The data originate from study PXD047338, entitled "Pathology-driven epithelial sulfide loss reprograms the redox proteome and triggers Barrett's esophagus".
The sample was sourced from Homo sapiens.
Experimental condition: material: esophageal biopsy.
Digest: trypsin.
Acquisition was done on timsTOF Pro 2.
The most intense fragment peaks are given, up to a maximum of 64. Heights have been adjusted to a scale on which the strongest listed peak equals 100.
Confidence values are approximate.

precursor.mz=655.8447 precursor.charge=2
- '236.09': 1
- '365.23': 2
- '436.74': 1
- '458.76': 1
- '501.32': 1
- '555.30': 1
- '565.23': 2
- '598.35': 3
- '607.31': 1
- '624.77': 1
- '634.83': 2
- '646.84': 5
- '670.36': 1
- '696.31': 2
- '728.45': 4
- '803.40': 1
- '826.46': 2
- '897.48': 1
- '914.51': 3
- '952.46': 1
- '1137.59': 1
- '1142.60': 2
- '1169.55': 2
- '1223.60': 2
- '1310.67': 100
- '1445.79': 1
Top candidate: (-17.03)-QGVEADINGLRR
Posterior probability: 90%
Mods: cyclisation to pyroglutamate on the N-terminus | Chemical formula: C54H91N19O19 | Backbone bonds with an ion: 4 of 11 | Order not fixed by the main ion series: Q1-E4, A5-D6, G9-R12
Annotated peaks:
- '236.09': 1 (unknown)
- '365.23': 2 (unknown)
- '436.74': 1 (unknown)
- '458.76': 1 (unknown)
- '501.32': 1 (y4)
- '555.30': 1 (unknown)
- '565.23': 2 (b6-H2O)
- '598.35': 3 (y5-NH3)
- '607.31': 1 (unknown)
- '624.77': 1 (unknown)
- '634.83': 2 (unknown)
- '646.84': 5 (precursor-H2O^2)
- '670.36': 1 (unknown)
- '696.31': 2 (b7)
- '728.45': 4 (y6)
- '803.40': 1 (unknown)
- '826.46': 2 (y7-NH3)
- '897.48': 1 (y8-NH3)
- '914.51': 3 (y8)
- '952.46': 1 (unknown)
- '1137.59': 1 (unknown)
- '1142.60': 2 (unknown)
- '1169.55': 2 (unknown)
- '1223.60': 2 (unknown)
- '1310.67': 100 (precursor)
- '1445.79': 1 (unknown)